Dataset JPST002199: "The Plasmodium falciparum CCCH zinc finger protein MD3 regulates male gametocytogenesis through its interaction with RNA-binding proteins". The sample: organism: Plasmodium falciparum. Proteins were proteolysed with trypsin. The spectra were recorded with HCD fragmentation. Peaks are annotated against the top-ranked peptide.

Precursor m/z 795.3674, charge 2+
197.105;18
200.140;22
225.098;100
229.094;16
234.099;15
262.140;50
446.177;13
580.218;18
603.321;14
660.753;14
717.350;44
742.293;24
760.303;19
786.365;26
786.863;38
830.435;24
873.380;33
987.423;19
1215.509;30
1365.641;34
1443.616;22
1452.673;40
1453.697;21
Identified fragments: 262.14 -> y2, 603.32 -> y5, 717.35 -> y6, 830.44 -> y7, 1365.64 -> y12, 1452.67 -> y13, 225.10 -> b2, 760.30 -> b7, 873.38 -> b8, 987.42 -> b9, 1215.51 -> b11, 1443.62 -> b13, 580.22 -> b6-NH3, 742.29 -> b7-H2O, 197.11 -> a2, 786.37 -> p-H2O++, 786.86 -> p-NH3++, 229.09 -> int. NN
Best hit: HSGNNSYINNNLDK
Certainty: confident, 99%
Competing matches: none
PTMs: none; Precursor error: -1.7 ppm; Precursor neutral mass: 1588.720 Da